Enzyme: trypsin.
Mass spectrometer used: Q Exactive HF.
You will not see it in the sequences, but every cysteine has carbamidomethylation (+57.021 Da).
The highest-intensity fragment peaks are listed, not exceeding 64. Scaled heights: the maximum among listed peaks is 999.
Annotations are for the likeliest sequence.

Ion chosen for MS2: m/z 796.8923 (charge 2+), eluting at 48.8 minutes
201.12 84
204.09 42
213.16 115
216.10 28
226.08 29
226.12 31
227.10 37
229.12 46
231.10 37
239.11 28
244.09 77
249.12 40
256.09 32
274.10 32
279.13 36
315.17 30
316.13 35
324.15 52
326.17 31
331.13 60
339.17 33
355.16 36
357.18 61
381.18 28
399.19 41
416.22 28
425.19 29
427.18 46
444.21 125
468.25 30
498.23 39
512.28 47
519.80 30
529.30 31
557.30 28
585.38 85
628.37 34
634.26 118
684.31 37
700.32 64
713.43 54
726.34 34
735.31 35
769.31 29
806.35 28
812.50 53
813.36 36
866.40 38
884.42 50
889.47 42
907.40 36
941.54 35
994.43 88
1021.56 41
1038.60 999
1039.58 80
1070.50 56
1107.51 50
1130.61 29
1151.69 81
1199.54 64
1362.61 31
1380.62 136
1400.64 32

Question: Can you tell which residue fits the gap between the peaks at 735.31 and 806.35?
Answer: Difference 71.04, in line with alanine (A) (residue mass 71.04).

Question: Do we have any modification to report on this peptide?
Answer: None to report.

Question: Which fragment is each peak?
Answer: 634.26 (y4), 735.31 (y5 +T), 806.35 (y6 +A), 907.40 (y7 +T), 994.43 (y8 +S), 1107.51 (y9 +L), 1380.62 (y12 +GTD), 213.16 (b2 +LV), 1362.61 (y12-H2O), 468.25 (b5-H2O)

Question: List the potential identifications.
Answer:
- LVGTDLSTATHWEY | fairly confident

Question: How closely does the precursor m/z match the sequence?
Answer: m/z calculated: 796.8832. Resulting error: +11.4 ppm.

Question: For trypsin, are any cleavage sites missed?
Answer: None present.

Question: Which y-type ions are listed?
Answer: y4, y5, y6, y7, y8, y9 and y12.

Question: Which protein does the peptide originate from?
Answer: Protein singed (LOC113509468, A0ABM3N6U8), residues 500 to 513.